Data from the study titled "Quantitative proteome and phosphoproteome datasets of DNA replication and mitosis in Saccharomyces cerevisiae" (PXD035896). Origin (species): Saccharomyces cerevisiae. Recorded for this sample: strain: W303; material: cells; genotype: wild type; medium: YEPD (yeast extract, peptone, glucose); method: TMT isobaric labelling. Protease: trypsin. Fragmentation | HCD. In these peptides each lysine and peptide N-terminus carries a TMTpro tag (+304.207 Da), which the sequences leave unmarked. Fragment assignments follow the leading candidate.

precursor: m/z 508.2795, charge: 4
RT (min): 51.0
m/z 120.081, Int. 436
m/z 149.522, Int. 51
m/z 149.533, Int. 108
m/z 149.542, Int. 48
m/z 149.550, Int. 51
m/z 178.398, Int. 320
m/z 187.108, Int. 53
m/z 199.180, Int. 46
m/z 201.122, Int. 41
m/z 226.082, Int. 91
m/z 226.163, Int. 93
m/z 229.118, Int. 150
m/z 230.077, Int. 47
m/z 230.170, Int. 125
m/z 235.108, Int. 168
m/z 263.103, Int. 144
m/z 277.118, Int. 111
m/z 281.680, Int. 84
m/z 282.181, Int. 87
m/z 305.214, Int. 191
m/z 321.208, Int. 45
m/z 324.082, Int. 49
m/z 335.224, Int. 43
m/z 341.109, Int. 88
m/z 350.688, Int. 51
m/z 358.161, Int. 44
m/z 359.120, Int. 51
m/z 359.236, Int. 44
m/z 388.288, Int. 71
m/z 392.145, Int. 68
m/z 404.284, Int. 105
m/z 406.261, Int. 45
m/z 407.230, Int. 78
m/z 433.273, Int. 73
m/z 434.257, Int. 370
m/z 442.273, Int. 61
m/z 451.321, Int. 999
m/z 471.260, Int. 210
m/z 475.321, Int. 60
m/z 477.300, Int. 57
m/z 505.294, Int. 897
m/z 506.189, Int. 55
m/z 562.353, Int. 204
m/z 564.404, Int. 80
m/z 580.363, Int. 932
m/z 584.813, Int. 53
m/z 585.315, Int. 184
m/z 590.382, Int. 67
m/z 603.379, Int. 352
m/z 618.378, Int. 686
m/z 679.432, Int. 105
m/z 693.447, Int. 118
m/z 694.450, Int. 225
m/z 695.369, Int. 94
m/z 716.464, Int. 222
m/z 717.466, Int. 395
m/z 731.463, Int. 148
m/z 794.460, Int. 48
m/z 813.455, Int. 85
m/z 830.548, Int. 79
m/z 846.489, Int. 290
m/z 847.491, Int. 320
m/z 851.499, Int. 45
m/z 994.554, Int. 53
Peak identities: y1 +K (451.321), y1²⁺ (226.163), y2 +E (580.363), y3 +V (679.432), y4 +D (794.460), b1 +E (434.257), b2 +A (505.294), b3 +I (618.378), b4 +L (731.463), b5 +D (846.489), y2-H2O (562.353), y2-H2O²⁺ (281.680), a1 (406.261), a2 (477.300), a3 (590.382), int. LD-CO (201.122), int. LD (229.118), int. ND (230.077), int. DF-CO (235.108), int. DF (263.103), int. FE (277.118), int. END-H2O (341.109), int. END (359.120), int. DFE (392.145), int. DFEN (506.189), imm(F) (120.081), whole tag (305.214)
Peptide candidates:
- EAILDFENDVEK (99%)
Formula: C78[13C]14H146N16[15N]4O30
Error: +1.2 ppm
Explained intensity: 61%
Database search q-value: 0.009
Protein: 3-hydroxyanthranilate 3,4-dioxygenase (BNA1, P47096)
Position in protein: 149-160